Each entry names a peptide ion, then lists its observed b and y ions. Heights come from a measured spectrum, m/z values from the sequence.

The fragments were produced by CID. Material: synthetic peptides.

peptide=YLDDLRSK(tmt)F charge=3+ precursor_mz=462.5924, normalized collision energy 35
166.0863 : 30 [y1]
277.1547 : 90 [b2]
383.7423 : 30 [y4^2]
388.7005 : 180 [b6^2]
392.1816 : 10 [b3]
432.2165 : 20 [b7^2]
440.2843 : 260 [y5^2]
497.7978 : 50 [y6^2]
507.2086 : 40 [b4]
523.3442 : 10 [y2]
555.3113 : 999 [y7^2]
610.3762 : 20 [y3]
610.8455 : 60 [b8^2]
611.8533 : 100 [y8^2]
766.4773 : 100 [y4]

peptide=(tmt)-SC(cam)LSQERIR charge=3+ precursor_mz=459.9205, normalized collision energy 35
175.1190 : 250 [y1]
222.6557 : 260 [y3^2]
287.1770 : 30 [y4^2]
288.2030 : 140 [y2]
317.2022 : 40 [b1]
351.2063 : 50 [y5^2]
394.7223 : 70 [y6^2]
444.3041 : 160 [y3]
477.2329 : 639 [b2]
531.2797 : 160 [y8^2]
545.7793 : 999 [b7^2]
573.3467 : 50 [y4]
590.3170 : 400 [b3]
602.3213 : 460 [b8^2]
677.3490 : 150 [b4]
701.4053 : 30 [y5]
788.4373 : 30 [y6]
805.4075 : 50 [b5]
934.4501 : 140 [b6]

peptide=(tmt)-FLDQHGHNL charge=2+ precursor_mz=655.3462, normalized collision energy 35
246.1448 : 10 [y2]
377.2386 : 30 [b1]
383.2037 : 60 [y3]
435.7372 : 20 [b5^2]
440.2252 : 70 [y4]
464.2479 : 60 [b6^2]
490.3227 : 40 [b2]
532.7774 : 280 [b7^2]
577.2841 : 60 [y5]
589.7988 : 999 [b8^2]
605.3496 : 569 [b3]
705.3427 : 80 [y6]
733.4082 : 110 [b4]
820.3696 : 20 [y7]
870.4671 : 220 [b5]
927.4886 : 180 [b6]
933.4537 : 10 [y8]
1064.5475 : 20 [b7]

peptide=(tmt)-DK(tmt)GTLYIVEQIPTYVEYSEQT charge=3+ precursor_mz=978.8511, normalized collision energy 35
345.1971 : 10 [b1]
568.8394 : 20 [b6^2]
625.3815 : 70 [b7^2]
627.2620 : 20 [y5]
674.9156 : 60 [b8^2]
702.4550 : 10 [b2]
739.4370 : 60 [b9^2]
756.3046 : 20 [y6]
759.4765 : 20 [b3]
803.4662 : 230 [b10^2]
855.3730 : 30 [y7]
860.5242 : 999 [b4]
908.5347 : 10 [b12^2]
959.0585 : 60 [b13^2]
1040.5902 : 60 [b14^2]
1090.1244 : 40 [b15^2]
1119.4840 : 10 [y9]
1154.6456 : 60 [b16^2]
1216.5369 : 230 [y10]
1236.1774 : 70 [b17^2]
1279.6934 : 10 [b18^2]
1329.6208 : 20 [y11]
1344.2146 : 80 [b19^2]
1586.7220 : 10 [y13]
1798.8745 : 10 [y15]